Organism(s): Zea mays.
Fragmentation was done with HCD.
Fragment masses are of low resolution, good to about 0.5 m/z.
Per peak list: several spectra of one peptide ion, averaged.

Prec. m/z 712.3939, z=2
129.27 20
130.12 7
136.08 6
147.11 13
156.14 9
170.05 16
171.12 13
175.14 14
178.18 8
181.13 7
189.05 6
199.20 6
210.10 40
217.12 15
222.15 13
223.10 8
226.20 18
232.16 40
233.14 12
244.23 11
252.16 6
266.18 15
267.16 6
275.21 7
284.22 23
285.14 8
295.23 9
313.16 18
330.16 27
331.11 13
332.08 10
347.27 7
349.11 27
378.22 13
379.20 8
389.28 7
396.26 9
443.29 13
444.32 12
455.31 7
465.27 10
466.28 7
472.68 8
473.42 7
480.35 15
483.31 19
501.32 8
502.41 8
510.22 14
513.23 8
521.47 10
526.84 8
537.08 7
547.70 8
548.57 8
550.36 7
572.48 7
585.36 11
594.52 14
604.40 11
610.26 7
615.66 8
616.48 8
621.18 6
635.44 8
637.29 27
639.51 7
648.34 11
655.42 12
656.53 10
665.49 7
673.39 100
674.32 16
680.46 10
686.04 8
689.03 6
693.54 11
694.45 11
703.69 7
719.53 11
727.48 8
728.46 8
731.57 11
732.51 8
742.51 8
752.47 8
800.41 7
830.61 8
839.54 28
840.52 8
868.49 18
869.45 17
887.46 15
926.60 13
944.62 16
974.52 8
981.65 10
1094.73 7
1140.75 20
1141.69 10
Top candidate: SELLLHHNPVHK (confidence 0.99)
Modifications: none
Cleavages seen: 9 of 11
Residues the ladder does not order: S1-E2, P9-V10
Annotated peaks:
- y1, 147.11
- y2, 284.22
- y4, 480.35
- y5, 594.52
- y6, 731.57
- y7, 868.49
- y8, 981.65
- y9, 1094.73
- y10++, 604.40
- b2, 217.12
- b3, 330.16
- b4, 443.29
- b6, 693.54
- b7, 830.61
- b8, 944.62
- b10, 1140.75
- y2-H2O, 266.18
- b2-H2O, 199.20
- b8-H2O, 926.60
- a2, 189.05
- a6, 665.49
- b10 M+1, 1141.69